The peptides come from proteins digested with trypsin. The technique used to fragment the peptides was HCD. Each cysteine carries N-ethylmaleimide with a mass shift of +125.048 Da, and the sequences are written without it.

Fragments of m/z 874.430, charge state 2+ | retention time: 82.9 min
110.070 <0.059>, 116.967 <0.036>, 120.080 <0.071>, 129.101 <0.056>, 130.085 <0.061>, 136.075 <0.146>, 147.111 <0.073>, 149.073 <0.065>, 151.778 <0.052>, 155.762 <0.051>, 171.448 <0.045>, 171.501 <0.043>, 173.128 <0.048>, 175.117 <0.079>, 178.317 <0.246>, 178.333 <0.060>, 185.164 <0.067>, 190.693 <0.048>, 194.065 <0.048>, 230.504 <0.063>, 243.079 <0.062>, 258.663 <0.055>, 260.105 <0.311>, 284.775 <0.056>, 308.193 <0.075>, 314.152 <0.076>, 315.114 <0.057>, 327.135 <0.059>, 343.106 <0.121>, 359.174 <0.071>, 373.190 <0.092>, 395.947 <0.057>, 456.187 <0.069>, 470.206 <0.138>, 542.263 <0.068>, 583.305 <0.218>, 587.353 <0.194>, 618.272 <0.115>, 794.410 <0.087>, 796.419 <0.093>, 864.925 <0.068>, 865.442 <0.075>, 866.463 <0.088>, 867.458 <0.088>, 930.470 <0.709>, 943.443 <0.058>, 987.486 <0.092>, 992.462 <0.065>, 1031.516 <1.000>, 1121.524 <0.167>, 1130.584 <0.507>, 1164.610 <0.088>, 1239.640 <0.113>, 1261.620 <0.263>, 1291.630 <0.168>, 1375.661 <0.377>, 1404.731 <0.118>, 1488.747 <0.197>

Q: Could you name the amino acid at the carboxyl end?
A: Arginine [R].

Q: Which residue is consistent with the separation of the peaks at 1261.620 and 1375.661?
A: Here the gap is 114.041, a match for asparagine (N) with its residue mass of 114.043.

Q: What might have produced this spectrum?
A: MQLNMVTPMDIGLER
Estimated probability: 0.99

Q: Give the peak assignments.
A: 1031.516 [y9]; 930.470 [y8]; 1130.584 [y10]; 1375.661 [y12]; 260.105 [b2]; 1261.620 [y11]; 1488.747 [y13]; 587.353 [y5]; 470.206 [b4-NH3]; 618.272 [b5]; 373.190 [b3]; 175.117 [y1]; 359.174 [int LNM]; 243.079 [b2-NH3]

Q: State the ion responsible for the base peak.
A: Identity of m/z 1031.516: y9 - the last 9 residues (TPMDIGLER), charge 1+.